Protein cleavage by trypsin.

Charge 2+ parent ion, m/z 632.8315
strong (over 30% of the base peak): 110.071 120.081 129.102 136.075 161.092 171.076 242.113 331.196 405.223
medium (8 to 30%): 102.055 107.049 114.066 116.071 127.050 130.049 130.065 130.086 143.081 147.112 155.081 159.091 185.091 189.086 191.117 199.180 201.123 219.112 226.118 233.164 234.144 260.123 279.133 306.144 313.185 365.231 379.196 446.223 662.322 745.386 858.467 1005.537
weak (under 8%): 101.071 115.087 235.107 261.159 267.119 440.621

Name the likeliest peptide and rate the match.
TSAFLLWDPSK
Certainty: 0.99
Other contenders: none close

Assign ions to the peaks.
ion	m/z
imm F	120.081
y1-H2O	129.102
y1-NH3	130.086
y1	147.112
imm W	159.091
a2	161.092
b2-H2O	171.076
int PS	185.091
b2	189.086
int AF-CO	191.117
int AF	219.112
int FL-CO	233.164
y2	234.144
b3-H2O	242.113
b3	260.123
int FL	261.159
int SAF	306.144
y3-H2O	313.185
y3	331.196
y4	446.223
y6	745.386
y7	858.467
y8	1005.537

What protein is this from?
Flavin reductase (NADPH) (Blvrb, A0A8I5ZUN1), residues 110 to 120.